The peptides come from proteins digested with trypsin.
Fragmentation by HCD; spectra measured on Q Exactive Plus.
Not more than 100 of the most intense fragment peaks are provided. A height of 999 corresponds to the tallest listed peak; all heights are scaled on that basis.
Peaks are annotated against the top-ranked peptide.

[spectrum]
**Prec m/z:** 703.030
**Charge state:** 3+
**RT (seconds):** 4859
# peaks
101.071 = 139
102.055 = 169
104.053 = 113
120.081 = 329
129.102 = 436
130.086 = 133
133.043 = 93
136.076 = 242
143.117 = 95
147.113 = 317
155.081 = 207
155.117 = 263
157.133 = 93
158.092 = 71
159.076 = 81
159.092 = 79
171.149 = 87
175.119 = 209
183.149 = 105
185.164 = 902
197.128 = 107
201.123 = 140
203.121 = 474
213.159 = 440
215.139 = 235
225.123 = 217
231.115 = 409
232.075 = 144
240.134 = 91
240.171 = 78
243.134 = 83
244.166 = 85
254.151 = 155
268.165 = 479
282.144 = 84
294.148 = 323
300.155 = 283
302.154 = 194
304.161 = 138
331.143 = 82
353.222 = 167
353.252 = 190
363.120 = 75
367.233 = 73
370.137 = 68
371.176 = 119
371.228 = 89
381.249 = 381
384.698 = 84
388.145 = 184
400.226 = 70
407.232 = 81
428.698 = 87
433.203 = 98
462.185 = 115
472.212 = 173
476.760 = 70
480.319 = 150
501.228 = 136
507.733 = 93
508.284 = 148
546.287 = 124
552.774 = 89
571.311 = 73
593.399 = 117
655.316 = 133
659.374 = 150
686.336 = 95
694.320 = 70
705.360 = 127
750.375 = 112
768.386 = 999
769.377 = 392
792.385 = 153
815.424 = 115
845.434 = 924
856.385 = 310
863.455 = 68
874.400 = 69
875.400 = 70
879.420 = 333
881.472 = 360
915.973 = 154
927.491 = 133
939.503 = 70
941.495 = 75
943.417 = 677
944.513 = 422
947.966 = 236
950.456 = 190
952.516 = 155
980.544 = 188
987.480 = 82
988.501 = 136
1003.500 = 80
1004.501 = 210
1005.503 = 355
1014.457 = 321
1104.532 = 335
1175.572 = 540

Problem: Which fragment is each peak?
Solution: 147.113 y1 +K, 294.148 y2 +M(+15.99), 407.232 y3 +L, 508.284 y4 +T, 655.316 y5 +M(+15.99), 856.385 y7 +SN, 428.698 y7(2+), 943.417 y8 +S, 472.212 y8(2+), 1014.457 y9 +A, 507.733 y9(2+), 947.966 y19(2+), 1004.501 y20(2+) +L, 213.159 b2 +VL, 367.233 b4 +PG, 480.319 b5 +L, 593.399 b6 +I, 980.544 b11, 129.102 y1-H2O, 130.086 y1-NH3, 705.360 y6-CH4SO, 792.385 y7-CH4SO, 879.420 y8-CH4SO, 950.456 y9-CH4SO, 185.164 a2, 268.165 internal LPG, 300.155 internal ADL, 381.249 internal LPGL, 104.053 imm M

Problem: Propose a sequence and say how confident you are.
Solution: VLPGLIGGSADLASSNM(+15.99)TLM(+15.99)K [99%]

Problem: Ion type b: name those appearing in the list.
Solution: b2, b4, b5, b6 and b11.

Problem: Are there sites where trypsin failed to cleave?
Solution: Zero.